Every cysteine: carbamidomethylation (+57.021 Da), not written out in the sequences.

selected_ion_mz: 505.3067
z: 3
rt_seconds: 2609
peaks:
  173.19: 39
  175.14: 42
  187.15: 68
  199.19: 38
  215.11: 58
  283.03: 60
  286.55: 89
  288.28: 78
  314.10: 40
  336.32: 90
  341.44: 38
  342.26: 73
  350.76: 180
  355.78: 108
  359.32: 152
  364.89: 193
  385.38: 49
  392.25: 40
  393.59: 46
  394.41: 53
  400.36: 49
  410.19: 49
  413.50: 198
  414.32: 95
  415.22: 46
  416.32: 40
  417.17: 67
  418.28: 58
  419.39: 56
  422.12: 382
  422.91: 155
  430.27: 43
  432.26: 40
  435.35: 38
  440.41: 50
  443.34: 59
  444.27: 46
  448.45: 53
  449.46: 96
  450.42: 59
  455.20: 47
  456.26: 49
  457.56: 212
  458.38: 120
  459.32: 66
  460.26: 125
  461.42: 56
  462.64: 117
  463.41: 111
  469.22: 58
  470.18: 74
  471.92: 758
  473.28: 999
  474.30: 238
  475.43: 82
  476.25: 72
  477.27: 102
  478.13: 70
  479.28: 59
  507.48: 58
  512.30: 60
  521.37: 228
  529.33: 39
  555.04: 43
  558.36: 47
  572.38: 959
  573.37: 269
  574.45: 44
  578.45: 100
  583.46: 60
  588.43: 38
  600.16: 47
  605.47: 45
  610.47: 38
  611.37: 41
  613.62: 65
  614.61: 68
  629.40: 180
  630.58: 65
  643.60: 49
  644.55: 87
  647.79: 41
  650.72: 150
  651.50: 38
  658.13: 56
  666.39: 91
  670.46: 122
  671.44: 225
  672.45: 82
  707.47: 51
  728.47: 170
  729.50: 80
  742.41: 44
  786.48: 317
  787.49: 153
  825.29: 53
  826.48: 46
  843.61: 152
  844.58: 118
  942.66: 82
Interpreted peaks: 175.14 is y1, 288.28 is y2, 359.32 is y3, 473.28 is y4, 572.38 is y5, 671.44 is y6, 336.32 is y6^2+, 786.48 is y7, 443.34 is y8^2+, 529.33 is y10^2+, 558.36 is b5, 728.47 is b7, 364.89 is b7^2+, 843.61 is b8, 422.12 is b8^2+, 942.66 is b9, 471.92 is b9^2+, 521.37 is b10^2+, 578.45 is b11^2+, 670.46 is b13^2+, 611.37 is b6-H2O, 355.78 is b7-H2O^2+, 413.50 is b8-H2O^2+, 629.40 is b6 or y12^2+, 474.30 is y4 iso1, 573.37 is y5 iso1, 672.45 is y6 iso1, 729.50 is b7 iso1, 787.49 is y7 iso1
Sequence: KKTVTAVDVVNALR (almost certain)
PTMs: none
Chemical formula: C66H120N20O20
Precursor mass error: -0.3 ppm
Intensity explained: 58%
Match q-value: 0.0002
Source protein: Histone H4 (TCDM_13771, V5BAE8)
Species: Trypanosoma cruzi

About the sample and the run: This one is from Trypanosoma cruzi Dm28c. Conditions of this sample: strain: Dm28c; genotype: wild type. The digestion used trypsin. Acquisition instrument: LTQ Orbitrap XL ETD. The fragment scans are low resolution (about ±0.5 m/z).